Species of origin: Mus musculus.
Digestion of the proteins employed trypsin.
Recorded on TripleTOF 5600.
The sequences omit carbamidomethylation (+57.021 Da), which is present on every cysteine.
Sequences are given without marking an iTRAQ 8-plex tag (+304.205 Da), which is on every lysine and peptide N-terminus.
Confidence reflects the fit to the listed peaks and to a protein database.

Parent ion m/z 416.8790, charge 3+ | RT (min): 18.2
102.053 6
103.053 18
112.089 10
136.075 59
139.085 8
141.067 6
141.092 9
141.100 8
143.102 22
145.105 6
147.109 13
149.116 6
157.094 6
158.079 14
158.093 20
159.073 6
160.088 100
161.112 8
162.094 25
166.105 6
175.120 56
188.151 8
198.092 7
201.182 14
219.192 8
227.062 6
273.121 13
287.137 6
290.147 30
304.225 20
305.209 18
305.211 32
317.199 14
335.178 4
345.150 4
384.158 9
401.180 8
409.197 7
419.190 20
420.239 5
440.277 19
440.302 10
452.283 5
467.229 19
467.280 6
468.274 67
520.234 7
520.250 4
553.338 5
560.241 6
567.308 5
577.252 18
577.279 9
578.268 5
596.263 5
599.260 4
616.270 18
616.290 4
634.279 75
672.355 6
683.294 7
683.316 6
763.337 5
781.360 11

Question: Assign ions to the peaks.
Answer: 112.089 -> imm. R-17, 136.075 -> imm. Y, 158.093 -> y(1)-17, 175.120 -> y(1), 273.121 -> y(2)-17, 290.147 -> y(2), 305.211 -> intact tag, 401.180 -> y(3)-18, 419.190 -> y(3), 440.277 -> a(1), 468.274 -> b(1), 520.234 -> y(4), 560.241 -> y(5)-17, 577.252 -> y(5), 616.270 -> y(6)-18, 634.279 -> y(6), 672.355 -> b(3), 763.337 -> y(7)-18, 781.360 -> y(7)

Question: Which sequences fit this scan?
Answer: YFGGTEDR [0.90]

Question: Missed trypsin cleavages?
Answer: It has none.

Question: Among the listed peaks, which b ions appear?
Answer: b1 and b3.